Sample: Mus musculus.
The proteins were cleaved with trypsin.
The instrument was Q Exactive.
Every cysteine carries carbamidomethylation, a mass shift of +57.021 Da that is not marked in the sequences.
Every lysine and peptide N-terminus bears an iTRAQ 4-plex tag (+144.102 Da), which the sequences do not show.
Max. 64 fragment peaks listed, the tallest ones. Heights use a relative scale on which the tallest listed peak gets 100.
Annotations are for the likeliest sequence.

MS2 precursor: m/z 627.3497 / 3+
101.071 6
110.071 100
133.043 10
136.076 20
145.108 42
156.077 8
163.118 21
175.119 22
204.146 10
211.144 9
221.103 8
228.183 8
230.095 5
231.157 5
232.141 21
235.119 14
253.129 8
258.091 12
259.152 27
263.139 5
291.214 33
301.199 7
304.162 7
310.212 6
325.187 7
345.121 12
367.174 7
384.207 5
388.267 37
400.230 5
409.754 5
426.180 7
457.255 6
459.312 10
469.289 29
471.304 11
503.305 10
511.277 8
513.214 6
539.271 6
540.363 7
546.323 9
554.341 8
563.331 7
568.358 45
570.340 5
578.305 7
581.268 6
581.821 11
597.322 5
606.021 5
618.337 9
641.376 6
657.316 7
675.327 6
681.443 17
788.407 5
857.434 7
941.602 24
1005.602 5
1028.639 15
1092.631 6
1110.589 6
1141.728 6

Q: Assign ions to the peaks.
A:
- 291.214: y1 +K
- 388.267: y2 +P
- 1005.602: y6
- 503.305: y6++
- 1092.631: y7 +S
- 232.141: b1 +S
- 675.327: b5
- 788.407: b6 +L
- 941.602: y6-CH4SO
- 471.304: y6-CH4SO++
- 1028.639: y7-CH4SO
- 657.316: b5-H2O
- 857.434: b7-H2O
- 204.146: a1
- 301.199: a2
- 133.043: C(cam) immonium
- 145.108: intact tag

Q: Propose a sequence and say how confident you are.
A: SPCSVLSPM(ox)TKPK [secure, 99%]

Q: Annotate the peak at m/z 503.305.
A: The ion at m/z 503.305 is y6++, corresponding to the last 6 residues (PMTKPK), charge 2+.

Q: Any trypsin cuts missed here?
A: There are none.

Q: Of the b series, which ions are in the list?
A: b1, b5 and b6.